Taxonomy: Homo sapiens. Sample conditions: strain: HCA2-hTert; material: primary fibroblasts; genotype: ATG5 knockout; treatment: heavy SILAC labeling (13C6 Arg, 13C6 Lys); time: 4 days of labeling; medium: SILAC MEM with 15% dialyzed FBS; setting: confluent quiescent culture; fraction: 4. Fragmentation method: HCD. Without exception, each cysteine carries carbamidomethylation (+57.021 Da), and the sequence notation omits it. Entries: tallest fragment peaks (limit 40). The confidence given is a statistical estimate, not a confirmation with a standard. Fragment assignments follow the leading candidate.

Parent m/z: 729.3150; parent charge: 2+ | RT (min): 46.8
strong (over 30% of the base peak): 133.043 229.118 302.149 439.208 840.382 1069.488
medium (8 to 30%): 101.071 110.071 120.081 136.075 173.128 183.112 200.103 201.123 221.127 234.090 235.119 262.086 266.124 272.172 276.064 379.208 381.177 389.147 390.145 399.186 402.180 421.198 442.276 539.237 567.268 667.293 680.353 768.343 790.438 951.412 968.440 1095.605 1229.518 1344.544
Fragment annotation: 302.15 [y2 +PW] | 439.21 [y3 +H] | 567.27 [y4 +Q] | 680.35 [y5 +L] | 840.38 [y6 +C] | 968.44 [y7 +Q] | 1069.49 [y8 +T] | 1229.52 [y9 +C] | 1344.54 [y10 +D] | 229.12 [b2 +LD] | 389.15 [b3 +C] | 421.20 [y3-H2O] | 951.41 [y7-NH3] | 201.12 [a2] | 234.09 [internal-CT-CO] | 235.12 [internal-HP] | 262.09 [internal-CT] | 266.12 [internal-QH] | 276.06 [internal-DC] | 379.21 [internal-LQH] | 390.15 [internal-CTQ] | 402.18 [internal-QCL] | 539.24 [internal-CLQH] | 101.07 [Q immonium] | 110.07 [H immonium] | 133.04 [C(cam) immonium]
Possible sequences:
1. LDCTQCLQHPW 99%
Formula: C62H92N18O19S2; Calculated monoisotopic mass: 1456.6228 Da; Precursor mass error: -5.0 ppm; Share of listed intensity explained: 78%; Bond coverage: 9 of 10; Protein: Myosin light chain kinase, smooth muscle (MYLK, Q15746); Observed mass: 1456.615 Da